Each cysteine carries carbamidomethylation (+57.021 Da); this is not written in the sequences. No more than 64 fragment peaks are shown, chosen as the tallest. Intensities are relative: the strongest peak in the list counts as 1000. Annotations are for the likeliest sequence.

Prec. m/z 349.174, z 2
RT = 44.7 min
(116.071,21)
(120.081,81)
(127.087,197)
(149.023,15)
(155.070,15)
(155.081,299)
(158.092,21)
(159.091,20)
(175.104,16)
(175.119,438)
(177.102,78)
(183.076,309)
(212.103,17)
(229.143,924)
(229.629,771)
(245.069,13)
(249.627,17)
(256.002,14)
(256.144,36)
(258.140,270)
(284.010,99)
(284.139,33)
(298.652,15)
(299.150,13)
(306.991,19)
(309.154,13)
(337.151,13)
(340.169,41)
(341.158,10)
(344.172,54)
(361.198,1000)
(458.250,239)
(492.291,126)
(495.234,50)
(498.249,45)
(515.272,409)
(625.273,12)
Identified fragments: y1 (175.119), y2 (361.198), y3 (458.250), y4 (515.272), y4^2 (258.140), b2 (183.076), b4 (337.151), y1-NH3 (158.092), y2-NH3 (344.172), y4-NH3 (498.249), y4-NH3^2 (249.627), a2 (155.081), a3 (212.103), a4 (309.154), precursor-H2O^2 (340.169), internal PW-CO (256.144), internal PW (284.139), internal GPW (341.158), imm(W) (159.091)
Shortlist:
1. (pyro)-QAGPWR (95%)
Matched intensity: 57%; Backbone bonds with an ion: 4 of 5; Order not fixed by the main ion series: Q1-A2

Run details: Taxon: Homo sapiens. The experiment used HCD for fragmentation.